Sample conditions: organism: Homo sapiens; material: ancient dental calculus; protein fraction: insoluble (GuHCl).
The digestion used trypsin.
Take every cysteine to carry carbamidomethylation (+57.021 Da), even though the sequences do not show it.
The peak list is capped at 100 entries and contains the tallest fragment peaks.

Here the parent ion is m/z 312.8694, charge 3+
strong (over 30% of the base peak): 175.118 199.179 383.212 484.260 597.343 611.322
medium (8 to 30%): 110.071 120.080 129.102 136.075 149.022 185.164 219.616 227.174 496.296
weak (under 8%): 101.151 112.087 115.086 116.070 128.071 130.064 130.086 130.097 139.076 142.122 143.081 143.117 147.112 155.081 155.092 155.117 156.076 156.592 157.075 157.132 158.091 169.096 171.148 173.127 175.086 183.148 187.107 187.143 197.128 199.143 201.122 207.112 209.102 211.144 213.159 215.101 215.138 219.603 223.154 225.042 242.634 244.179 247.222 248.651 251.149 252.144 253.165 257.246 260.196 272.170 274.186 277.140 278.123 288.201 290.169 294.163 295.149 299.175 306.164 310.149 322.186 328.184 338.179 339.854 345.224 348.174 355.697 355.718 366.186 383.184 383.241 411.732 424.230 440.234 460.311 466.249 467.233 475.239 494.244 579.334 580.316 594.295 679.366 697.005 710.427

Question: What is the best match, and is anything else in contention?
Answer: {"LILITAHR": "90%"}

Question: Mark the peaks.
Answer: y1 (175.118), y2^2+ (156.592), y3 (383.212), y4 (484.260), y4^2+ (242.634), y5 (597.343), y5^2+ (299.175), y6 (710.427), y6^2+ (355.718), b2 (227.174), y1-17 (158.091), y2-18 (294.163), y2-17 (295.149), y3-17 (366.186), y4-18 (466.249), y4-17 (467.233), y5-18 (579.334), y5-17 (580.316), y5-18^2+ (290.169), a2 (199.179), int IT-28 (187.143), int IT-18 (197.128), int AH (209.102), int IT (215.138), int TAH (310.149), immonium H (110.071), immonium R-17 (112.087)